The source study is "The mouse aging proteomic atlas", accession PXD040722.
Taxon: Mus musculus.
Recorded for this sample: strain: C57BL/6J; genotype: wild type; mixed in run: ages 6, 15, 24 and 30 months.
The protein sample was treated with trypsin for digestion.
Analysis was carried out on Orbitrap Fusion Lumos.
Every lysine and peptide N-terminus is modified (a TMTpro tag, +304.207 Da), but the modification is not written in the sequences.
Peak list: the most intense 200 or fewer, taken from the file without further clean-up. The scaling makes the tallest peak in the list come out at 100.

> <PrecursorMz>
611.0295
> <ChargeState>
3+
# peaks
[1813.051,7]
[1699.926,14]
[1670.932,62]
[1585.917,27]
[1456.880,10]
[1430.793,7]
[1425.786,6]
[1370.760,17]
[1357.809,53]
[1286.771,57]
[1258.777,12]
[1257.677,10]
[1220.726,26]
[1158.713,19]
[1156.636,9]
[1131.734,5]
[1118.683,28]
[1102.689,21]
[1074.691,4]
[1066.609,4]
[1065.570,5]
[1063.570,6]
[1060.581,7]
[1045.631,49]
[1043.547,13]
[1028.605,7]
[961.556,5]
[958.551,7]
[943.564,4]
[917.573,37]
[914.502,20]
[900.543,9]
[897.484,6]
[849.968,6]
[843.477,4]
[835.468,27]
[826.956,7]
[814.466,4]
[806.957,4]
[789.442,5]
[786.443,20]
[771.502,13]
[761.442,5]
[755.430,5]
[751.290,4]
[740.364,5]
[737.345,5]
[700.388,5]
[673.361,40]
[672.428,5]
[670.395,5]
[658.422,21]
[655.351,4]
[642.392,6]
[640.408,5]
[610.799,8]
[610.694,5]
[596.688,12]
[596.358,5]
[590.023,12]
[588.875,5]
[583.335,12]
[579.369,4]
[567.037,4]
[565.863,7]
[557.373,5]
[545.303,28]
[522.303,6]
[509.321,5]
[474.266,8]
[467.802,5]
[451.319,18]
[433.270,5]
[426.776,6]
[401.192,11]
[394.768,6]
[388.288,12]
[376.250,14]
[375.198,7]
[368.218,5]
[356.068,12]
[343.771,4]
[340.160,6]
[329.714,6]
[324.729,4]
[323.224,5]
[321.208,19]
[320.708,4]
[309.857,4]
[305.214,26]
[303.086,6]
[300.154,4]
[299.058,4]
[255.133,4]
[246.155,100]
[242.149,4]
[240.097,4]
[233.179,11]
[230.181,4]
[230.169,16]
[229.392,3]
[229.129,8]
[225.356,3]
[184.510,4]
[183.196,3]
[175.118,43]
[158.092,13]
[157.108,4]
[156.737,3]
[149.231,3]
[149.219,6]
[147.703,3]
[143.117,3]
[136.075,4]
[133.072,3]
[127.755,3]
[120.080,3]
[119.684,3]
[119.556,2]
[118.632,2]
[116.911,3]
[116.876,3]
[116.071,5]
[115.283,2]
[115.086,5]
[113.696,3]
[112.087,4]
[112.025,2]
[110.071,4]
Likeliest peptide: RLTLEQLQAVEAR
Probability: 99%
Competing matches: -
Modifications: only the fixed ones | Chemical formula: C73[13C]7H140N22[15N]2O24 | Error: +1.0 ppm | Cleavages seen: 12 of 12 | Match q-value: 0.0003 | Organism: Mus musculus | Residues whose order the peaks leave open: none
Identified fragments: imm. R-NH3 = 112.087 | y1-H2O+ = 157.108 | y1-NH3+ = 158.092 | y1+ = 175.118 | y2-NH3+ = 229.129 | int(QL) = 242.149 | y2+ = 246.155 | int(AVE) = 300.154 | cleaved tag = 305.214 | b3-NH3++ = 329.714 | y3+ = 375.198 | b4++ = 394.768 | y4+ = 474.266 | y5+ = 545.303 | b2-NH3+ = 557.373 | y6-H2O+ = 655.351 | b3-NH3+ = 658.422 | y6+ = 673.361 | b4-NH3+ = 771.502 | y7+ = 786.443 | y8-NH3+ = 897.484 | b5-NH3+ = 900.543 | y8+ = 914.502 | b5+ = 917.573 | b6-NH3+ = 1028.605 | y9+ = 1043.547 | b6+ = 1045.631 | y10+ = 1156.636 | b7+ = 1158.713 | y11+ = 1257.677 | a8+ = 1258.777 | b8+ = 1286.771 | b9+ = 1357.809 | y12+ = 1370.760 | b10+ = 1456.880 | b11+ = 1585.917